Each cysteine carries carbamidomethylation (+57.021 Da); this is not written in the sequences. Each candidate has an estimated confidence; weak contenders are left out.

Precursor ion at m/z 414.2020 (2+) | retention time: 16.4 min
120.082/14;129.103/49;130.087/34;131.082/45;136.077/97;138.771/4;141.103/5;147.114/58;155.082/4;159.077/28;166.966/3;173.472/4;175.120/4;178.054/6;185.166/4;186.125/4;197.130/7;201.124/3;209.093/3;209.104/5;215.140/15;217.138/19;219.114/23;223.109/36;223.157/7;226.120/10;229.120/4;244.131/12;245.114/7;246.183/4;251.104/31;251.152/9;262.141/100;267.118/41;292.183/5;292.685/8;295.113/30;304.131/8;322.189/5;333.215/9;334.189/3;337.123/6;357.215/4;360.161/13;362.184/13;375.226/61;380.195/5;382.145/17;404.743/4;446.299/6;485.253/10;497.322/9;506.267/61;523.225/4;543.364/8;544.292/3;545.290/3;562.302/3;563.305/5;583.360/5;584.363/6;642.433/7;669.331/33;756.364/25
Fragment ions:
147.114 y1
262.141 y2
375.226 y3
506.267 y4
669.331 y5
756.364 y6
159.077 b2
129.103 y1-18
130.087 y1-17
244.131 y2-18
245.114 y2-17
357.215 y3-18
304.131 b3-18
131.082 a2
201.124 ID-28 internal
223.109 SY-28 internal
229.120 ID internal
251.104 SY internal
267.118 YM-28 internal
295.113 YM internal
360.161 MID internal
382.145 SYM internal
523.225 YMID internal
136.077 imm. Y
Leading candidate: ASYMIDK
Posterior probability: 0.99
PTMs: none
Monoisotopic mass: 826.3895 Da
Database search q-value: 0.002
Protein match: Large ribosomal subunit protein uL22 (rplV, Q1Q152)
Protein positions: 43-49
Organism: Kuenenia stuttgartiensis
Neutral mass: 826.389 Da
Residues the ladder does not order: none

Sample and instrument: The sample comes from Candidatus Kuenenia stuttgartensis. French press lysis, SEC (Superdex 200, 100 mM ammonium bicarbonate), GAPDH internal standard, DTT/IAA, trypsin digestion, C18 desalting, nano-LC-MS/MS on Orbitrap Fusion, 60 min gradient. Recorded for this sample: run type: fraction series; strain: CSTR1; material: cell extract; extract: size exclusion fraction F4 (0.5 mL); fraction: F4. The sample was digested using trypsin. Setup: Orbitrap Fusion, HCD.